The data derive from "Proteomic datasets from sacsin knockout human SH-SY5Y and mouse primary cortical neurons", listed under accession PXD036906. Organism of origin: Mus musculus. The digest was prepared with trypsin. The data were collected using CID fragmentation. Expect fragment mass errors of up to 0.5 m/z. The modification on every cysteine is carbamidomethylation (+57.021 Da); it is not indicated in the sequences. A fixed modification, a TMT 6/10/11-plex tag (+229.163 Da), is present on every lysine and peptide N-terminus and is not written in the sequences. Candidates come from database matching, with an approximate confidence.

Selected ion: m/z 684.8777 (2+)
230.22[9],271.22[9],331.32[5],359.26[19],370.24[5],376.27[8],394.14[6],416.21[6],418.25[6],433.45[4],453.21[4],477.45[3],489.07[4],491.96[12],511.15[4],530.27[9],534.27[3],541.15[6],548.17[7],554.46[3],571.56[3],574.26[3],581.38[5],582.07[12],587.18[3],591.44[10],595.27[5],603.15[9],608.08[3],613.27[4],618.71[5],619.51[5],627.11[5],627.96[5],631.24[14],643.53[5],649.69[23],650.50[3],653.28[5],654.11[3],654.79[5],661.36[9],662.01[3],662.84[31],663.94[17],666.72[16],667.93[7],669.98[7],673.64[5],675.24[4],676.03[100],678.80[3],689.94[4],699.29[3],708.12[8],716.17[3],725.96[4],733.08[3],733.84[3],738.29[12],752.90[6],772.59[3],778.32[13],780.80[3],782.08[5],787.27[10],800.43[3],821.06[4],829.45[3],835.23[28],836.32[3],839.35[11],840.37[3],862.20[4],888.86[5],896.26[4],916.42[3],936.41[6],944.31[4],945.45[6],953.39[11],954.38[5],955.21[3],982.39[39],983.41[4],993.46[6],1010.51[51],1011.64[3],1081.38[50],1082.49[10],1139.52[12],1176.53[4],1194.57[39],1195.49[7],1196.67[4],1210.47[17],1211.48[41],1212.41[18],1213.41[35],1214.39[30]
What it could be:
1. EGNTFGFVIR, 0.99
Mass error: +0.6 ppm | Explained intensity: 46% | Backbone bonds with an ion: 9 of 9 | Source protein: Glutamate receptor-interacting protein 1 (Grip1, Q925T6) | Position in protein: 158-167 | Measured neutral mass: 1367.741 Da
Marked peaks: 359.26 = b1+, 416.21 = b2+, 530.27 = b3+, 534.27 = y4+, 574.26 = y5-NH3+, 591.44 = y5+, 613.27 = b4-H2O+, 631.24 = b4+, 676.03 = parent-H2O++, 738.29 = y6+, 778.32 = b5+, 835.23 = b6+, 836.32 = b6+ 13C, 839.35 = y7+, 840.37 = y7+ 13C, 936.41 = y8-NH3+, 953.39 = y8+, 982.39 = b7+, 983.41 = b7+ 13C, 993.46 = y9-NH3+, 1010.51 = y9+, 1011.64 = y9+ 13C, 1081.38 = b8+, 1082.49 = b8+ 13C, 1176.53 = b9-H2O+, 1194.57 = b9+, 1195.49 = b9+ 13C